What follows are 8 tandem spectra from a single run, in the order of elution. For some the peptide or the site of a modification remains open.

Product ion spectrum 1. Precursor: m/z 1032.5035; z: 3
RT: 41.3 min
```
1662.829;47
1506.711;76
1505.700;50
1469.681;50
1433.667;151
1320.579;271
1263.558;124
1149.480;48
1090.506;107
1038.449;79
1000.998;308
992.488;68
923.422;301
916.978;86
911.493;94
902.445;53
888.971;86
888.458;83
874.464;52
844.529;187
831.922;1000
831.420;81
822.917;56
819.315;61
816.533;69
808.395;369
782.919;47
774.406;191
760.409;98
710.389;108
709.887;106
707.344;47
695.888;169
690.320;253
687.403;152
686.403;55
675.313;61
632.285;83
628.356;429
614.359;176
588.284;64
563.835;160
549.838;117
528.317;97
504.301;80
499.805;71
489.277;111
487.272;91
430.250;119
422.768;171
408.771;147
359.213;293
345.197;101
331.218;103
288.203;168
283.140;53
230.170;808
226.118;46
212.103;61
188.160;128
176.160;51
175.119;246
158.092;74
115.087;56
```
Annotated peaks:
175.119 → y(1) +R
288.203 → y(2) +L
489.277 → y(4) +SN
707.344 → y(5) +W[+31.9898]
808.395 → y(6) +T
923.422 → y(7) +D
1038.449 → y(8) +D
1263.558 → y(10) +PQ
632.285 → y(10)²⁺
1320.579 → y(11) +G
1433.667 → y(12) +I
359.213 → b(1) +[+229.1629]-E
430.250 → b(2) +A
487.272 → b(3) +G
844.529 → b(4) +K[+229.1629]
422.768 → b(4)²⁺
499.805 → b(6)²⁺ +PG
528.317 → b(7)²⁺ +G
563.835 → b(8)²⁺ +A
628.356 → b(9)²⁺ +E
709.887 → b(10)²⁺ +Y
774.406 → b(11)²⁺ +E
1662.829 → b(12) +D
831.922 → b(12)²⁺
888.458 → b(13)²⁺ +I
916.978 → b(14)²⁺ +G
158.092 → y(1)-NH3
690.320 → y(5)-NH3
1149.480 → y(9)-NH3
822.917 → b(12)-H2O²⁺
331.218 → a(1)
816.533 → a(4)
212.103 → int(PGG)
226.118 → int(PQ)
283.140 → int(GPQ)
230.170 → whole tag
710.389 → b(10)²⁺ M+1
Suggested sequence: [+229.1629]-EAGK[+229.1629]PGGAEYEDIGPQDDTW[+31.9898]SNLR
Certainty: 90%
Other candidates: -
Modified residues: a TMT 6/10/11-plex tag on the N-terminus, a TMT 6/10/11-plex tag on K4 and dioxidation on W20; Intensity explained: 72%; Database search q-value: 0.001; Protein match: Immunoglobulin-like and fibronectin type III domain-containing protein 1 (Igfn1, Q3KNY0); Precursor neutral mass: 3094.489 Da

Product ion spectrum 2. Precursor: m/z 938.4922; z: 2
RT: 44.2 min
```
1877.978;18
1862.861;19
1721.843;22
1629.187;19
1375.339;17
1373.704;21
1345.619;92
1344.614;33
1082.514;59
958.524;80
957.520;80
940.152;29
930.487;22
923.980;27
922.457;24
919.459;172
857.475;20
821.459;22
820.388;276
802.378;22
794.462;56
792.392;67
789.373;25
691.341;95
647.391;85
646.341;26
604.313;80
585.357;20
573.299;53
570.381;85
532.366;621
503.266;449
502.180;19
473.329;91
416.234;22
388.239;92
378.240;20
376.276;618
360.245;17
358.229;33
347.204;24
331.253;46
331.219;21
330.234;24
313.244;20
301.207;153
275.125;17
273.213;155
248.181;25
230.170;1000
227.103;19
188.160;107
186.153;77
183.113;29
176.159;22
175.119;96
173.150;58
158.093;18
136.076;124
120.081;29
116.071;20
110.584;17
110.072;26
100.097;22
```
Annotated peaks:
376.276 → y(1) +K[+229.1629]
532.366 → y(3) +GV
647.391 → y(4) +D
794.462 → y(5) +F
957.520 → y(6) +Y
1373.704 → y(10)
301.207 → b(1) +[+229.1629]-A
388.239 → b(2) +S
503.266 → b(3) +N[+0.9840]
604.313 → b(4) +T
691.341 → b(5) +S
820.388 → b(6) +E
919.459 → b(7) +V
1082.514 → b(8) +Y
1344.614 → b(10) +FD
802.378 → b(6)-H2O
273.213 → a(1)
360.245 → a(2)
792.392 → a(6)
120.081 → immonium F
136.076 → immonium Y
230.170 → whole tag
958.524 → y(6) M+1
Suggested sequence: [+229.1629]-ASN[+0.9840]TSEVYFDGVK[+229.1629]
Certainty: 99%
Other candidates: -
Modified residues: a TMT 6/10/11-plex tag on the N-terminus, deamidation on N3 and a TMT 6/10/11-plex tag on K13; Intensity explained: 76%; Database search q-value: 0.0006; Protein match: Very long-chain specific acyl-CoA dehydrogenase, mitochondrial (Acadvl, P50544); Precursor neutral mass: 1874.970 Da

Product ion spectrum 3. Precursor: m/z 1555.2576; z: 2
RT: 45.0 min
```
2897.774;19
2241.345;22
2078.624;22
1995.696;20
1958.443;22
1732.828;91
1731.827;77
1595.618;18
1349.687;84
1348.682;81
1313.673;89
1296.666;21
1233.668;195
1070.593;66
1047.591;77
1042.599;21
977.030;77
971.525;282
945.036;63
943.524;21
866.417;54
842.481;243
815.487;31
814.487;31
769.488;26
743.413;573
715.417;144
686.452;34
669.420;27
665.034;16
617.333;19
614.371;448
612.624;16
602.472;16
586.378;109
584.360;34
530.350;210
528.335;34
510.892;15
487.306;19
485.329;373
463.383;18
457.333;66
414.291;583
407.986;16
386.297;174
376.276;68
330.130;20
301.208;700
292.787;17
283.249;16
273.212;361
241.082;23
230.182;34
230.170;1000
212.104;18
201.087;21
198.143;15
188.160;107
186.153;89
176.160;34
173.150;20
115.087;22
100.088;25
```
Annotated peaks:
376.276 → y(1) +K[+229.1629]
530.350 → y(3) +PG
686.452 → y(4) +R
301.208 → b(1) +[+229.1629]-A
414.291 → b(2) +L
485.329 → b(3) +A
614.371 → b(4) +E
743.413 → b(5) +E
842.481 → b(6) +V
971.525 → b(7) +E
1070.593 → b(8) +V
1313.673 → b(10) +QD
669.420 → y(4)-NH3
1047.591 → y(7)-CH4SO
1233.668 → y(9)-CH4SO
1348.682 → y(10)-CH4SO
1731.827 → y(14)-CH4SO
273.212 → a(1)
386.297 → a(2)
457.333 → a(3)
586.378 → a(4)
715.417 → a(5)
814.487 → a(6)
943.524 → a(7)
1042.599 → a(8)
201.087 → int(AE)
212.104 → int(PN)
330.130 → int(AEE)
230.170 → whole tag
815.487 → a(6) M+1
1349.687 → y(10)-CH4SO M+1
1732.828 → y(14)-CH4SO M+1
Suggested sequence: [+229.1629]-ALAEEVEVQDGPNDDGEM[+15.9949]FMRPGK[+229.1629] via the M+1 peak
Certainty: 50%
Other candidates: [+229.1629]-ALAEEVEVQDGPNDDGEMFM[+15.9949]RPGK[+229.1629] via the M+1 peak [45%]
Same sequence; the site is what is uncertain.
Protein match: Cytochrome c1, heme protein, mitochondrial (Cyc1, Q9D0M3); Precursor neutral mass: 3108.501 Da (M+1 peak)

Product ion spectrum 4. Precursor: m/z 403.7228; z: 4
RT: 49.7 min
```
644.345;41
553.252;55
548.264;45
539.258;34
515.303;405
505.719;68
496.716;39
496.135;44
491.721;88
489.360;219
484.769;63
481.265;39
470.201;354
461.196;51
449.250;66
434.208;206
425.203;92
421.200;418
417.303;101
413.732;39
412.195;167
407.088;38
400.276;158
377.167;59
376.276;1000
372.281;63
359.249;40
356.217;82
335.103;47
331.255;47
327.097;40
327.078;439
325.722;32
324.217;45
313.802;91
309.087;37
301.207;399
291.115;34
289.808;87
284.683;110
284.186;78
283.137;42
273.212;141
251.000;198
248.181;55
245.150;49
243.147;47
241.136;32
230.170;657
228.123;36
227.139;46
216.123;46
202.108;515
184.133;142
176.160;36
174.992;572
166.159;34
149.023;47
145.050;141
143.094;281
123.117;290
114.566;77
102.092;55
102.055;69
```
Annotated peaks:
376.276 → y(1) +K[+229.1629]
489.360 → y(2) +L
413.732 → y(5)²⁺ +D[+37.9469]AL
449.250 → y(6)²⁺ +A
484.769 → y(7)²⁺ +A
301.207 → b(1) +[+229.1629]-A
400.276 → b(2) +V
515.303 → b(3) +D
644.345 → b(4) +E
359.249 → y(1)-NH3
273.212 → a(1)
372.281 → a(2)
102.055 → immonium E
230.170 → whole tag
Suggested sequence: [+229.1629]-AVDEAADALLK[+229.1629] with a calcium ion in place of two protons (+37.947 Da) (unlocalised)
Certainty: 90%
Other candidates: -
Protein match: MICOS complex subunit Mic60 (Immt, Q8CAQ8); Precursor neutral mass: 1610.862 Da

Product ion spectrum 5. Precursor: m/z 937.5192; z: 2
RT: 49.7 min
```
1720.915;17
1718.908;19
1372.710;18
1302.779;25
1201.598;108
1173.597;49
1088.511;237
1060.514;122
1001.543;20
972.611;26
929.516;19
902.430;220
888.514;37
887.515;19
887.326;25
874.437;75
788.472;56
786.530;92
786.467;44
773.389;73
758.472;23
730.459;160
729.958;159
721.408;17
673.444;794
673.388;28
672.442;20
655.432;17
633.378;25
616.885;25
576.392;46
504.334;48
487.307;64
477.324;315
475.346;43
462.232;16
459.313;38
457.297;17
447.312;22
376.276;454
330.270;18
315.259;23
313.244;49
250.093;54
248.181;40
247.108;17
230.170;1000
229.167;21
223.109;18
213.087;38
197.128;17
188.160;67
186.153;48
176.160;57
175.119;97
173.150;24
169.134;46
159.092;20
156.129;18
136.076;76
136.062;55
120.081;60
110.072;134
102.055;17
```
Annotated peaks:
376.276 → y(1) +K[+229.1629]
477.324 → y(2) +T
576.392 → y(3) +V
673.444 → y(4) +P
786.530 → y(5) +I
972.611 → y(6) +W
773.389 → b(4)
902.430 → b(5) +E
1088.511 → b(6) +W
1201.598 → b(7) +I
459.313 → y(2)-H2O
655.432 → y(4)-H2O
874.437 → a(5)
1060.514 → a(6)
1173.597 → a(7)
169.134 → int(PV-CO)
197.128 → int(PV)
102.055 → immonium E
159.092 → immonium W
230.170 → whole tag
Suggested sequence: [+229.1629]-AEDK[+100.0160]EWIPVTK[+229.1629]
Certainty: 90%
Other candidates: -
Modified residues: a TMT 6/10/11-plex tag on the N-terminus, succinylation on K4 and a TMT 6/10/11-plex tag on K11; Intensity explained: 67%; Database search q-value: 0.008; Protein match: Small ribosomal subunit protein uS5 (Rps2, P25444); Precursor neutral mass: 1873.024 Da

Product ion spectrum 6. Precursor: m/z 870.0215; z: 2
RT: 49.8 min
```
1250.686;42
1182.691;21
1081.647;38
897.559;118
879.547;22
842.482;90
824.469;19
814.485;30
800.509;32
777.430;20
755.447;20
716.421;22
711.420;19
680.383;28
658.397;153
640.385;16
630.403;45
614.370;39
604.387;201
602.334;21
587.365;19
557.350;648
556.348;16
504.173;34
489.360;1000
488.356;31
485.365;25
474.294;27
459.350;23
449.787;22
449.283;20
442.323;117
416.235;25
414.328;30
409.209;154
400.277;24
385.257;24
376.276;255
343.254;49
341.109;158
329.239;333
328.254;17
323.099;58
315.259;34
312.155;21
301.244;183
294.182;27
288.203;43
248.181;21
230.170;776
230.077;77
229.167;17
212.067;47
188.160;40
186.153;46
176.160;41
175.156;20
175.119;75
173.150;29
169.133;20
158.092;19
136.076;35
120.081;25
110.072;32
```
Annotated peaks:
376.276 → y(1) +K[+229.1629]
489.360 → y(2) +L
604.387 → y(3) +N[+0.9840]
800.509 → y(5) +PV
897.559 → y(6) +P
449.283 → y(6)²⁺
1081.647 → y(8) +PS
1182.691 → y(9) +T
329.239 → b(1) +[+229.1629]-V
442.323 → b(2) +L
557.350 → b(3) +D
658.397 → b(4) +T
755.447 → b(5) +P
842.482 → b(6) +S
1250.686 → b(10)
587.365 → y(3)-NH3
640.385 → b(4)-H2O
824.469 → b(6)-H2O
301.244 → a(1)
414.328 → a(2)
630.403 → a(4)
814.485 → a(6)
294.182 → int(PPV)
312.155 → int(PVN[+0.9840])
409.209 → int(PPVN[+0.9840])
230.170 → whole tag
449.787 → y(6)²⁺ M+1
Suggested sequence: [+229.1629]-VLDTPSPPVN[+0.9840]LK[+229.1629]
Certainty: 99%
Other candidates: -
Modified residues: a TMT 6/10/11-plex tag on the N-terminus, deamidation on N10 and a TMT 6/10/11-plex tag on K12; Intensity explained: 77%; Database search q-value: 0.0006; Precursor neutral mass: 1738.028 Da

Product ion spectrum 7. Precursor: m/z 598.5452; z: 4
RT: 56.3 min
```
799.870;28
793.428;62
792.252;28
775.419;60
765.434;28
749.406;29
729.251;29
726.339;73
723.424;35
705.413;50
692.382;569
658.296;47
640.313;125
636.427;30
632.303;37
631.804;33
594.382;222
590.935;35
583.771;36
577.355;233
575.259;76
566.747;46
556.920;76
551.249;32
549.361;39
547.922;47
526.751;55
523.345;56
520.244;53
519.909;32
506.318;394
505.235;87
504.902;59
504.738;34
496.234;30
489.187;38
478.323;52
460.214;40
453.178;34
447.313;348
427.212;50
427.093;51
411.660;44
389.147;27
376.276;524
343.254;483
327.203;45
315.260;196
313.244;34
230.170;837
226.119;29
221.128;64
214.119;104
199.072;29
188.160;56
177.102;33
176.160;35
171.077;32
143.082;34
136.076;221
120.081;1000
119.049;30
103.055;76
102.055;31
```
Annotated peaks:
376.276 → y(1) +K[+229.1629]
447.313 → y(2) +A
594.382 → y(3) +F
526.751 → y(6)²⁺ +YQE[+37.9469]
583.771 → y(7)²⁺ +N
640.313 → y(8)²⁺ +I
726.339 → y(10)²⁺ +GD
799.870 → y(11)²⁺ +F
343.254 → b(1) +[+229.1629]-I
506.318 → b(2) +Y
577.355 → b(3) +A
692.382 → b(4) +D
793.428 → b(5) +T
575.259 → y(7)-NH3²⁺
631.804 → y(8)-NH3²⁺
775.419 → b(5)-H2O
315.260 → a(1)
478.323 → a(2)
549.361 → a(3)
765.434 → a(5)
120.081 → immonium F
136.076 → immonium Y
230.170 → whole tag
632.303 → y(8)-NH3²⁺ M+1
Suggested sequence: [+229.1629]-IYADTFGDINYQEFAK[+229.1629] and a calcium ion in place of two protons (+37.947 Da), position not fixed by the fragments
Certainty: 90%
Other candidates: -
Protein match: 116 kDa U5 small nuclear ribonucleoprotein component (Eftud2, O08810); Precursor neutral mass: 2390.152 Da

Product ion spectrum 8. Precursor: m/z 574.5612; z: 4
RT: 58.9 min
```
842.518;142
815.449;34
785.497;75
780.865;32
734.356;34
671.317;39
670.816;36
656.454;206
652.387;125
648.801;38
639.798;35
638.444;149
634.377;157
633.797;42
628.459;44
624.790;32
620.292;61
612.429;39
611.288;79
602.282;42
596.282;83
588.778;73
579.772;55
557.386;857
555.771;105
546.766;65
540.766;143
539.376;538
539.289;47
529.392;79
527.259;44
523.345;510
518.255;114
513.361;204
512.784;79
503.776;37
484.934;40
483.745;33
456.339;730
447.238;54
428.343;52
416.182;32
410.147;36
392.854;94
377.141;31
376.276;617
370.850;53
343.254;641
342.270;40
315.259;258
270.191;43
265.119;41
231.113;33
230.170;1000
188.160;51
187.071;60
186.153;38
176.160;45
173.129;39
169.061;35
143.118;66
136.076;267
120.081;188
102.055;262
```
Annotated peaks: none made
Suggested sequence: unassigned
Precursor neutral mass: 2294.216 Da

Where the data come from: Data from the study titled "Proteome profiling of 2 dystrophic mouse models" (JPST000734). Species of origin: Mus musculus. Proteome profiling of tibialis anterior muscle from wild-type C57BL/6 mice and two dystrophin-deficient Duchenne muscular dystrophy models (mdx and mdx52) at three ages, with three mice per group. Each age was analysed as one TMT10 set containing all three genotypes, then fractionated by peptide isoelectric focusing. Experimental condition: strain: C57BL/6 background; material: tibialis anterior muscle; health: mixed: healthy and Duchenne muscular dystrophy models; time: 80 weeks of age; multiplexed genotypes: wild type, mdx, mdx52 (3 mice each); fraction: IEF fraction 18. The proteins were cleaved with trypsin. Tandem mass spectra were obtained on Q Exactive by means of HCD fragmentation.